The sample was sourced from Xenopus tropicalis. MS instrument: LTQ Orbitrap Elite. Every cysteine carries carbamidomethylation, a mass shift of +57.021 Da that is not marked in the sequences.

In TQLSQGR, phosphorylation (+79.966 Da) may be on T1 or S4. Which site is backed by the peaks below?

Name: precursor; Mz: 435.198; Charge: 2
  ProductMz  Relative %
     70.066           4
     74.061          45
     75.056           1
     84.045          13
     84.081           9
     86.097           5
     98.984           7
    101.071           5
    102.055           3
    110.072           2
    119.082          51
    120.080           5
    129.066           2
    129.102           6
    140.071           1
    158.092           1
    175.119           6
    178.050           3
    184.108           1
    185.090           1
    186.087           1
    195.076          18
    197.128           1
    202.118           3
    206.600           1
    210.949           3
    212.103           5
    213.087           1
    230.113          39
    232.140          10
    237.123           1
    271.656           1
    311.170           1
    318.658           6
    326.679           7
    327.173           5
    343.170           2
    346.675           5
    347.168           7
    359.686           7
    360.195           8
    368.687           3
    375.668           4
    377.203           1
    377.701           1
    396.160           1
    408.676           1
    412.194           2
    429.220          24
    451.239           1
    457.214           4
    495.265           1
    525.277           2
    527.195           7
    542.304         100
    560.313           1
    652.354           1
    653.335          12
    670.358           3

Compatible with b2 at 230.113 and y4 at 527.195: S4. Not compatible: T1. With the modification at S4, the peptide reads TQLS[Phospho]QGR.

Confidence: 0.99
Fragment ions: y5-H3PO4 at 542.304 | a1 at 74.061 | b2 at 230.113 | y4-H3PO4 at 429.220 | Q-NH3 immonium at 84.045 | y2 at 232.140 | y3 at 360.195 | y4 at 527.195 | y1 at 175.119 | Q immonium at 101.071 | L/I immonium at 86.097 | b2-H2O at 212.103 | y6-H2O++ at 375.668 | a2 at 202.118 | y6-H3PO4 at 670.358 | y3-NH3 at 343.170 | b2-NH3 at 213.087 | y5-H3PO4++ at 271.656 | y1-NH3 at 158.092 | QG internal at 186.087